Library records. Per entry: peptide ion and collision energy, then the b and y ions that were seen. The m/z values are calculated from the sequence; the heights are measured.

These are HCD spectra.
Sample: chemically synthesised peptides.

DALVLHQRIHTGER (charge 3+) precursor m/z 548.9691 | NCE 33
175.119	8	y1
187.071	22	b2
300.155	34	b3
304.162	1	y2
356.690	1	y6²⁺
361.183	1	y3
399.224	8	b4
434.741	4	y7²⁺
462.231	4	y4
467.267	3	b8²⁺
498.770	18	y8²⁺
512.308	1	b5
523.809	1	b9²⁺
567.300	57	y9²⁺
592.338	1	b10²⁺
599.290	4	y5
623.842	100	y10²⁺
642.862	1	b11²⁺
649.367	1	b6
673.376	76	y11²⁺
712.374	3	y6
729.918	28	y12²⁺
735.894	1	b13²⁺
765.437	1	y13²⁺
777.425	1	b7
868.475	1	y7
933.526	1	b8
996.533	1	y8
1046.611	1	b9
1284.717	1	b11

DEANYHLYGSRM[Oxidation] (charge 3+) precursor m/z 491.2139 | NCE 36
166.053	12	y1
205.097	1	y3²⁺
233.608	1	y4²⁺
245.077	100	b2
315.139	4	y5²⁺
316.114	6	b3
322.154	3	y2
365.643	1	b6²⁺
371.681	1	y6²⁺
409.186	8	y3
430.157	1	b4
440.211	72	y7²⁺
466.208	59	y4
521.742	26	y8²⁺
578.764	25	y9²⁺
614.282	76	y10²⁺
629.271	78	y5
678.804	4	y11²⁺
730.279	1	b6
742.355	50	y6
879.414	13	y7
1042.477	1	y8

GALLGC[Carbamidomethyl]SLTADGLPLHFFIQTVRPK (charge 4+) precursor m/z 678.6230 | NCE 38
129.066	7	b2
147.113	7	y1
242.150	100	b3
244.166	12	y2
355.234	8	b4
400.267	9	y3
499.335	10	y4
568.335	5	y9²⁺
600.383	25	y5
636.864	35	y10²⁺
728.441	34	y6
741.933	72	y12²⁺
798.475	10	y13²⁺
826.985	26	y14²⁺
841.525	27	y7
884.499	20	y15²⁺
885.488	17	y24³⁺
920.017	27	y16²⁺
970.541	33	y17²⁺
988.594	48	y8
1070.599	7	y19²⁺
1135.662	49	y9
1272.721	23	y10
1385.805	5	y11
1482.858	27	y12

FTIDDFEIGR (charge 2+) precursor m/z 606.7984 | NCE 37
175.119	12	y1
232.140	13	y2
249.123	26	b2
345.224	26	y3
474.267	14	y4
477.234	1	b4
592.261	2	b5
621.336	67	y5
736.362	56	y6
851.389	100	y7
964.473	72	y8
1065.521	22	y9

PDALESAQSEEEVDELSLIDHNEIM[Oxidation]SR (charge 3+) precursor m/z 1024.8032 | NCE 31
175.119	5	y1
213.087	38	b2
262.151	5	y2
284.124	100	b3
397.208	30	b4
409.186	6	y3
451.711	7	y7²⁺
509.225	4	y8²⁺
526.251	31	b5
565.767	3	y9²⁺
613.283	12	b6
622.309	4	y10²⁺
651.313	6	y5
665.825	6	y11²⁺
684.320	11	b7
722.367	4	y12²⁺
765.356	11	y6
786.888	4	y13²⁺
812.378	12	b8
844.401	6	y14²⁺
893.936	4	y15²⁺
899.411	3	b9
902.415	15	y7
958.457	3	y16²⁺
1017.442	24	y8
1022.978	6	y17²⁺
1028.453	3	b10
1087.500	6	y18²⁺
1130.526	13	y9
1131.016	17	y19²⁺
1154.527	5	b21²⁺
1157.496	2	b11
1195.045	14	y20²⁺
1230.563	10	y21²⁺
1243.610	8	y10
1274.079	18	y22²⁺
1286.538	4	b12
1330.642	16	y11
1332.612	2	b24²⁺
1338.601	11	y23²⁺
1385.607	2	b13
1395.143	3	y24²⁺
1430.661	2	y25²⁺
1443.726	5	y12
1488.175	2	y26²⁺
1500.634	2	b14
1572.769	2	y13
1687.796	3	y14

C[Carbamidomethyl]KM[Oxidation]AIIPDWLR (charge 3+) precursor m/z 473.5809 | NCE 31
175.119	11	y1
218.588	1	b3²⁺
254.106	2	b4²⁺
288.203	2	y2
289.133	4	b2
310.648	4	b5²⁺
343.685	30	y5²⁺
436.168	4	b3
474.282	36	y3
507.205	21	b4
589.309	22	y4
620.289	34	b5
686.362	100	y5
733.374	4	b6
799.446	8	y6

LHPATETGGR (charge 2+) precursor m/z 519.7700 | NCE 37
175.119	14	y1
251.150	48	b2
390.210	8	y4
394.698	4	y8²⁺
463.228	3	y9²⁺
519.252	3	y5
620.300	7	y6
691.337	6	y7
788.390	100	y8

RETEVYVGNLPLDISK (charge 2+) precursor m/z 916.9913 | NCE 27
147.113	17	y1
234.145	55	y2
347.229	34	y3
462.256	23	y4
516.241	9	b4
524.757	6	b9²⁺
575.340	2	y5
581.299	21	b10²⁺
615.310	16	b5
672.393	77	y6
743.880	9	b13²⁺
778.373	21	b6
785.477	10	y7
843.938	5	b15²⁺
877.441	38	b7
934.463	9	b8
956.541	19	y9
1048.506	40	b9
1055.609	6	y10
1161.590	100	b10
1218.673	6	y11
1258.643	3	b11
1317.741	5	y12
1371.727	13	b12
1486.754	58	b13
1599.838	28	b14
1676.874	3	y15
1686.870	8	b15